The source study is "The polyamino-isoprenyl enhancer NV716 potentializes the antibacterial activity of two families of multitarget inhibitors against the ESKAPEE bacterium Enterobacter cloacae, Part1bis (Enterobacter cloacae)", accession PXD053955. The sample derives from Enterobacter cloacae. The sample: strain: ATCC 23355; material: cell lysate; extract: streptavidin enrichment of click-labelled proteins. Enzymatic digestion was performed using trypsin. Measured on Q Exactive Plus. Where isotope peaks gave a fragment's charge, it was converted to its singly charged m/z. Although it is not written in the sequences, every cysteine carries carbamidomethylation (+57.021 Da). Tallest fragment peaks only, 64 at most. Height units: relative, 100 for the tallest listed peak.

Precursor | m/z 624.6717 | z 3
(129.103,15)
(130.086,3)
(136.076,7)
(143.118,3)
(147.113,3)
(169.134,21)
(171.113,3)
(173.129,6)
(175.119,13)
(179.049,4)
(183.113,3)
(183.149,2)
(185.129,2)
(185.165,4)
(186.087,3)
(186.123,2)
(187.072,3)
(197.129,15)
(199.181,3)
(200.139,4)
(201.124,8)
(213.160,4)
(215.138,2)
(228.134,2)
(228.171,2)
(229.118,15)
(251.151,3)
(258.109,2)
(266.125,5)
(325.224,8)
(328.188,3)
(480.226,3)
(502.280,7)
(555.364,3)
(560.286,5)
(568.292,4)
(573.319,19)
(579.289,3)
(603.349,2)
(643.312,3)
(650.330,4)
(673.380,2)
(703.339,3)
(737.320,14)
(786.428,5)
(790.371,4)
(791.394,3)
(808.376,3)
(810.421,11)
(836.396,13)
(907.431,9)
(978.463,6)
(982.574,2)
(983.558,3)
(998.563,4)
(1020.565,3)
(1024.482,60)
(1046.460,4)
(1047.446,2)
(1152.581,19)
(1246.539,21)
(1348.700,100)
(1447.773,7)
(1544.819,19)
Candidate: LDVPVPVKPHSGNEIDR
Conf.: confident
Alternative assignments: nothing close
Mass error: +1.7 ppm
Intensity explained: 55%
Backbone bonds with an ion: 9 of 16
Protein: Tar ligand binding domain-containing protein (HWQ14_16170, A0A7H8UGV2)
Location: 230-246
Precursor neutral mass: 1870.993 Da
Residues whose order the peaks leave open: L1-D2, P6-V7, P9-H10, G12-D16
Annotation:
* 169.134 = internal-VP-CO
* 175.119 = y1
* 197.129 = internal-VP
* 201.124 = a2
* 228.171 = internal-VK
* 229.118 = b2
* 325.224 = internal-PVK
* 328.188 = b3
* 603.349 = b6-H2O
* 703.339 = y6
* 790.371 = y7
* 1024.482 = y9
* 1152.581 = y10
* 1348.700 = y12
* 1447.773 = y13
* 1544.819 = y14